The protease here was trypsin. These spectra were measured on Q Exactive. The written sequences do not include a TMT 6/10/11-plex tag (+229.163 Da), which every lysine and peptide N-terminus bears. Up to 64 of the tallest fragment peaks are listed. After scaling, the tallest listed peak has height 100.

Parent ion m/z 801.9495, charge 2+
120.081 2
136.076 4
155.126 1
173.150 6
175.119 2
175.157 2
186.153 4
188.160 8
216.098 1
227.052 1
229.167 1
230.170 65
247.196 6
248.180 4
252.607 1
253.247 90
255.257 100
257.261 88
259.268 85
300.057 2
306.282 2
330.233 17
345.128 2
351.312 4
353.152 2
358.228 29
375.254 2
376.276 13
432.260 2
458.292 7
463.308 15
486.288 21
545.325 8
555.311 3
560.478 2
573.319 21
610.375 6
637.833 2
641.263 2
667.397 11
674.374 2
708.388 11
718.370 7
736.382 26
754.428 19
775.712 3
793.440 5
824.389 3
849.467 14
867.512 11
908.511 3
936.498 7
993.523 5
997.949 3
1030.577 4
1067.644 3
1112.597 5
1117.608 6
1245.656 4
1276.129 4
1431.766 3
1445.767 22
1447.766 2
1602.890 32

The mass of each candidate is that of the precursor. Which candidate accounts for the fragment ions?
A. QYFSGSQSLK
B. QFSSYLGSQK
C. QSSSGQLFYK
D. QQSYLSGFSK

D, i.e. QQSYLSGFSK.

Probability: 0.99
Annotation: 120.081 (imm(F)), 136.076 (imm(Y)), 230.170 (cleaved tag), 330.233 (a(1)), 358.228 (b(1)), 376.276 (y(1)), 458.292 (a(2)), 463.308 (y(2)), 486.288 (b(2)), 545.325 (a(3)), 555.311 (b(3)-18), 573.319 (b(3)), 610.375 (y(3)), 667.397 (y(4)), 708.388 (a(4)), 718.370 (b(4)-18), 736.382 (b(4)), 754.428 (y(5)), 793.440 (parent-17^2+), 849.467 (b(5)), 867.512 (y(6)), 936.498 (b(6)), 993.523 (b(7)), 1030.577 (y(7)), 1117.608 (y(8)), 1245.656 (y(9)), 1602.890 (parent)